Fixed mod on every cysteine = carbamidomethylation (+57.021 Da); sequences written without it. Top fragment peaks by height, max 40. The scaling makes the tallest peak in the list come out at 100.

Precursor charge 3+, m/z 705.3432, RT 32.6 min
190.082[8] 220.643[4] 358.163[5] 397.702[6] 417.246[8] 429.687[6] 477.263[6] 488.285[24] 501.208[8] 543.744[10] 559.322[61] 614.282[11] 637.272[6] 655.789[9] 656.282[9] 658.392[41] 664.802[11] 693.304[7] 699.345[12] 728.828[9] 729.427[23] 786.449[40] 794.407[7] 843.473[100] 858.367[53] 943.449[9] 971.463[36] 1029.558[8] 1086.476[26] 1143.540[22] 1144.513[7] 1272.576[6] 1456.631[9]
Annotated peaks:
417.25 → y3
488.29 → y4
559.32 → y5
658.39 → y6
729.43 → y7
786.45 → y8
843.47 → y9
501.21 → b4
858.37 → b7
429.69 → b7^2
1086.48 → b9
543.74 → b9^2
664.80 → b12^2
693.30 → b13^2
1456.63 → b14
728.83 → b14^2
477.26 → y10-H2O^2
655.79 → b12-H2O^2
656.28 → b12-NH3^2
699.35 → p-H2O^3
358.16 → internal LDE
Candidate peptides:
1. AQ(+0.98)HYLDEIDGQGGAVAAIER [0.90]
Modified residues: deamidation on Q2 | Monoisotopic mass: 2113.0076 Da | Intensity explained: 79% | Protein's organism: Ferrimicrobium acidiphilum | Measured neutral mass: 2113.008 Da | Order taken from the database: A1-Y4, L5-E7, I8-D9, G10-Q11, I18-R20

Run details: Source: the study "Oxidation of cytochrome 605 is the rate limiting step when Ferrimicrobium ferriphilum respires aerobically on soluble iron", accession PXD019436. The sample was obtained from Ferrimicrobium acidiphilum DSM 19497. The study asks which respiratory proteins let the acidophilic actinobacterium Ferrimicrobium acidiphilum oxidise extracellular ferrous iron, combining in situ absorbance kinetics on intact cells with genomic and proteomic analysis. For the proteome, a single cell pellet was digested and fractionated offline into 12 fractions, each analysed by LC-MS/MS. The sample was digested using trypsin. Acquisition: HCD on Orbitrap Fusion.